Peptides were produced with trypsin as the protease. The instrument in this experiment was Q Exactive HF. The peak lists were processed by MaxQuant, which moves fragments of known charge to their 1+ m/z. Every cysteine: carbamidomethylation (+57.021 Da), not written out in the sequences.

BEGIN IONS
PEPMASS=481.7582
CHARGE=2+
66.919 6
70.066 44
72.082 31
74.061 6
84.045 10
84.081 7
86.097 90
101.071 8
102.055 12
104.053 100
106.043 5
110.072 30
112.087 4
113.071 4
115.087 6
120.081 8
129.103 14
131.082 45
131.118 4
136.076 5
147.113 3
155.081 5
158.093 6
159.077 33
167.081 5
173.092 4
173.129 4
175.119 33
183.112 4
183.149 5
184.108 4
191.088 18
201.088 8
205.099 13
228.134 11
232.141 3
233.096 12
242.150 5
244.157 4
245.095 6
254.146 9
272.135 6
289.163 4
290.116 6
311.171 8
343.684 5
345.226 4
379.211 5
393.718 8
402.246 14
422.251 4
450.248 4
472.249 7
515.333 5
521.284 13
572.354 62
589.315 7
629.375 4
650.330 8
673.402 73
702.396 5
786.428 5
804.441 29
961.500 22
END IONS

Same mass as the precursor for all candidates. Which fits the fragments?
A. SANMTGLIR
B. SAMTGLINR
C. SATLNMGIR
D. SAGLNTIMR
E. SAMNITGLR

B = SAMTGLINR. Matching b and y ions: 3 for A, 9 for B, 4 for C, 3 for D and 6 for E.

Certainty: 99%
Fragment matches: 175.12 y1 | 289.16 y2 | 402.25 y3 | 515.33 y4 | 572.35 y5 | 673.40 y6 | 804.44 y7 | 159.08 b2 | 290.12 b3 | 158.09 y1-NH3 | 272.14 y2-NH3 | 786.43 y7-H2O | 393.72 y7-H2O++ | 131.08 a2 | 205.10 internal MT-CO | 228.13 internal IN | 233.10 internal MT | 74.06 imm T | 86.10 imm L/I | 104.05 imm M | 112.09 imm R-NH3